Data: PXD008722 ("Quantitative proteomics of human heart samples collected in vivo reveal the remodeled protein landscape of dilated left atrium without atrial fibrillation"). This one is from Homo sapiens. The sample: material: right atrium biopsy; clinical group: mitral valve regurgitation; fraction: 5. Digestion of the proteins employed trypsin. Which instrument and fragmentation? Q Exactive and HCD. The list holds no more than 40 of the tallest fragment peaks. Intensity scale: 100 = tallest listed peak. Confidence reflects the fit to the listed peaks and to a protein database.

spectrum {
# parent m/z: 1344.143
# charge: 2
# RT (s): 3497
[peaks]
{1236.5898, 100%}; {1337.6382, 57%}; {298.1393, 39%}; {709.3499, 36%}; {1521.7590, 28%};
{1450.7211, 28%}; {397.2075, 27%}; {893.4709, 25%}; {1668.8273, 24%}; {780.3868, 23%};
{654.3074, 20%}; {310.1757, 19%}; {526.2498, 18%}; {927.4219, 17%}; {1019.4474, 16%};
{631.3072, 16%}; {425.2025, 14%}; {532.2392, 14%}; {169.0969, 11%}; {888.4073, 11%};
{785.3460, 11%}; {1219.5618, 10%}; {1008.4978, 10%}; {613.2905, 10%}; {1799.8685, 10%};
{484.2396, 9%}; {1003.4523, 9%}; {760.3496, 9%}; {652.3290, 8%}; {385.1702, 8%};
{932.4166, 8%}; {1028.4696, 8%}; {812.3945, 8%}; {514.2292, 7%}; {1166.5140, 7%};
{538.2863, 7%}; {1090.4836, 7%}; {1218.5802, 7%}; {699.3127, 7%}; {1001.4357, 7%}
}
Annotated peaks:
- y2+ +YK, 310.1757
- y3+ +D, 425.2025
- y4+ +I, 538.2863
- y5+ +N, 652.3290
- y6+ +G, 709.3499
- y7+ +A, 780.3868
- y8+ +L, 893.4709
- y9+ +D, 1008.4978
- y11+ +PM, 1236.5898
- y12+ +T, 1337.6382
- y13+ +L, 1450.7211
- y14+ +A, 1521.7590
- y15+ +F, 1668.8273
- y16+ +M, 1799.8685
- b5+, 532.2392
- b6+ +V, 631.3072
- b7+ +E, 760.3496
- b8+ +Q, 888.4073
- b9+ +M, 1019.4474
- b10+ +F, 1166.5140
- y11-H2O+, 1218.5802
- b5-H2O+, 514.2292
- b6-H2O+, 613.2905
- b9-H2O+, 1001.4357
- int. PA, 169.0969
- int. PAE, 298.1393
- int. SPAE, 385.1702
- int. PAEV, 397.2075
- int. PAEVE, 526.2498
- int. PAEVEQ, 654.3074
Suggested sequence: FSPAEVEQMFALTPMDLAGNIDYK
Match confidence: 0.99
Close rivals: none
Modifications: none | Formula: C121H183N27O38S2 | Share of listed intensity explained: 87% | Backbone bonds with an ion: 17 of 23 | From protein: Myosin regulatory light chain 2, atrial isoform (MYL7, Q01449) | Species: Homo sapiens | Precursor neutral mass: 2686.271 Da | Order taken from the database: F1-E5, P14-M15, Y23-K24